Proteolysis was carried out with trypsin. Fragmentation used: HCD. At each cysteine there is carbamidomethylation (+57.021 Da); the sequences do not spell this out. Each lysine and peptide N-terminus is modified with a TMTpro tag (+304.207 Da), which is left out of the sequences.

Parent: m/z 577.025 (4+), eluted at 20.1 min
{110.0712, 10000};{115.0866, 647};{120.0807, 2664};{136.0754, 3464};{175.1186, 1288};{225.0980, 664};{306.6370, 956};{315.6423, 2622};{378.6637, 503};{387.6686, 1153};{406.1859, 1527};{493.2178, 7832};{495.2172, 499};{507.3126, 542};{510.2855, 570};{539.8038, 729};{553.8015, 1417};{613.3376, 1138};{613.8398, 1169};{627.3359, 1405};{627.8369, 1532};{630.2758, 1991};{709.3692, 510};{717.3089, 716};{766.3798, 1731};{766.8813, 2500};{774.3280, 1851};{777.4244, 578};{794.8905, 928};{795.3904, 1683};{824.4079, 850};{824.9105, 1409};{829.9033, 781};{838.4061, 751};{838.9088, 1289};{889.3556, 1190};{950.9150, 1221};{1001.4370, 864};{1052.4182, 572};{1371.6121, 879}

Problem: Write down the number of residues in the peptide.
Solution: Its length is 17 residues.

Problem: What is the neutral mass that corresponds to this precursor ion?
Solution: 2304.071 Da; that is (m/z − 1.00728) times 4.

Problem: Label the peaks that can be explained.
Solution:
  175.12 y1
  406.19 y3
  493.22 y4
  630.28 y5
  315.64 y5 2+
  717.31 y6
  774.33 y7
  387.67 y7 2+
  889.36 y8
  1052.42 y9
  507.31 b2
  510.29 b6 2+
  553.80 b7 2+
  627.34 b8 2+
  766.38 b10 2+
  794.89 b11 2+
  838.41 b12 2+
  306.64 y5-H2O 2+
  378.66 y7-H2O 2+
  777.42 b4-NH3
  225.10 int SH
  110.07 Imm-H
  120.08 Imm-F
  136.08 Imm-Y
  627.84 b8 2+ isotope
  766.88 b10 2+ isotope
  795.39 b11 2+ isotope
  838.91 b12 2+ isotope

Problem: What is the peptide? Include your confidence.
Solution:
1. TTMRPQSFYDGSHSCAR [99%]

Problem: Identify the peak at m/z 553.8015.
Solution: The ion b7 2+ accounts for m/z 553.8015: the first 7 residues (TTMRPQS), charge 2+.

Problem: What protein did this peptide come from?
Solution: S-methyl-5'-thioadenosine phosphorylase (MTAP, Q13126), residues 117 to 133.

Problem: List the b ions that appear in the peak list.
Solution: b2, b6, b7, b8, b10, b11 and b12.

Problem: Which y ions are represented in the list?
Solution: y1, y3, y4, y5, y6, y7, y8 and y9.